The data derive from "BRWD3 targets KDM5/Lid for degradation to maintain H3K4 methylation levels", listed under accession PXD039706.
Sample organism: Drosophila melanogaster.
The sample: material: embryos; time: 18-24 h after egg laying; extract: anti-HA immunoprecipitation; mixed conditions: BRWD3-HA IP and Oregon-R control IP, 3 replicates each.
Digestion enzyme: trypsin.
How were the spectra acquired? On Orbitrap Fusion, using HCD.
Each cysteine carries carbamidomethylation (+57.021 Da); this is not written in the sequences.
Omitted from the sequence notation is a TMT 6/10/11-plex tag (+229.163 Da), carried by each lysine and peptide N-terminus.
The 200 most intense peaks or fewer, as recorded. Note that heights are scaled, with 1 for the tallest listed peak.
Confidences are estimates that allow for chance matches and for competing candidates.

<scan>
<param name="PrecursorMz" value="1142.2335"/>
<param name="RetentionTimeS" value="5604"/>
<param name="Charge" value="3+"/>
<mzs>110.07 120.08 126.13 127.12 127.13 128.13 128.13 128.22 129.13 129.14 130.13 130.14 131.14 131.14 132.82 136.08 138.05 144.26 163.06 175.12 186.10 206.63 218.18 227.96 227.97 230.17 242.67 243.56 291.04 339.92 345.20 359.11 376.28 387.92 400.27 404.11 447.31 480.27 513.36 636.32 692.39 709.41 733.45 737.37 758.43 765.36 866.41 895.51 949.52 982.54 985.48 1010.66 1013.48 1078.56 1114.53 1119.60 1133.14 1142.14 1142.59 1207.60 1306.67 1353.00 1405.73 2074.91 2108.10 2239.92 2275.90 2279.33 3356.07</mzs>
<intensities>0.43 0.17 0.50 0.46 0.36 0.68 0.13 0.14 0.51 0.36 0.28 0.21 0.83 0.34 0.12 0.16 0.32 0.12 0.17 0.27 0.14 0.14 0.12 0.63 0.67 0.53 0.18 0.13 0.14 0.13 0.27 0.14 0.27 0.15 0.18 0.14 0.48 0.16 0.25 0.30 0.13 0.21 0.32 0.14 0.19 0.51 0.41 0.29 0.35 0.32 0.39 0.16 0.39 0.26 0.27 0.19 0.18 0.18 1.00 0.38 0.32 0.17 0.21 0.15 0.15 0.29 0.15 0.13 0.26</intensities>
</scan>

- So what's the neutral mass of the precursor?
  Neutral mass = 3 × (m/z − 1.00728) = 3423.679 Da.

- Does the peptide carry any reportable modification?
  No.

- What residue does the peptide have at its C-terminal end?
  Lysine, symbol K.

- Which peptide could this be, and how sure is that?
    GILGYTDEEVVSTDFFSDTHSSVFDAK	99%

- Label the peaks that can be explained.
  110.07 = immonium H; 120.08 = immonium F; 126.13 = reporter; 127.12 = reporter; 127.13 = reporter; 128.13 = reporter; 128.13 = reporter; 129.13 = reporter; 129.14 = reporter; 130.13 = reporter; 130.14 = reporter; 131.14 = reporter; 131.14 = reporter; 136.08 = immonium Y; 230.17 = cleaved tag; 376.28 = y1; 400.27 = b2; 447.31 = y2; 513.36 = b3; 692.39 = y4-NH3; 709.41 = y4; 733.45 = b5; 895.51 = y6; 949.52 = b7; 982.54 = y7; 1078.56 = b8; 1119.60 = y8; 1207.60 = b9; 1306.67 = b10; 1405.73 = b11

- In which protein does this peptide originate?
  Glyceraldehyde-3-phosphate dehydrogenase 1 (Gapdh1, P07486), residues 269 to 295.

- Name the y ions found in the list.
  y1, y2, y4, y6, y7 and y8.

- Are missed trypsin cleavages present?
  Missed sites: 0.

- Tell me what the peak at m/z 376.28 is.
  m/z 376.28 is y1: the last residue (K), charge 1+.